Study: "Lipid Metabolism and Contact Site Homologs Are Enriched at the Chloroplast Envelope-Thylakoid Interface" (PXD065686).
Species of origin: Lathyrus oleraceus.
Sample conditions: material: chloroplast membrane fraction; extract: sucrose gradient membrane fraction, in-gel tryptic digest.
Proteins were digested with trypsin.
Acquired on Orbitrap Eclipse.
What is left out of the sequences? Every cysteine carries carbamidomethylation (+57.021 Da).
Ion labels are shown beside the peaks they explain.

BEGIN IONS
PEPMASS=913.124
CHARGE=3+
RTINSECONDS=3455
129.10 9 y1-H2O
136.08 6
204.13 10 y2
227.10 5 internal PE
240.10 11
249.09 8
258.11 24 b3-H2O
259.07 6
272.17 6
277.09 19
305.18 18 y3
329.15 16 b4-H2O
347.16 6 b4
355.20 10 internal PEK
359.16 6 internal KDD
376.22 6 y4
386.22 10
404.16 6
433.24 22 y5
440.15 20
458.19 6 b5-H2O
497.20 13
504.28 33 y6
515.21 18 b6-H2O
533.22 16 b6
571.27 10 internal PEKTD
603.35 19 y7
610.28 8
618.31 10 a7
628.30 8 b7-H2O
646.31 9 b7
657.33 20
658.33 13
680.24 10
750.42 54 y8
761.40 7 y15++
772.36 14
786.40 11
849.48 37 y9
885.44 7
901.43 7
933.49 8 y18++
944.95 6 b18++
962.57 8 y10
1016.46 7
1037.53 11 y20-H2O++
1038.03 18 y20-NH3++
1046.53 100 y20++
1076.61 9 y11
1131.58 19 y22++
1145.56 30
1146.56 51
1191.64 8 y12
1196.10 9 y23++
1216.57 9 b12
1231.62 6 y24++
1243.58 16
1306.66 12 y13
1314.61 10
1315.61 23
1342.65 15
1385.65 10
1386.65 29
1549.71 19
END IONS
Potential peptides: {"SSTAEGIPEKTDSKDDNLVFVAGATGK": "99%"}
Theoretical neutral mass: 2736.3454 Da
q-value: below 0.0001
Observed mass: 2736.350 Da
Order not shown by the fragments: S1-T3, P8-E9, K10-D12, S13-K14, G26-K27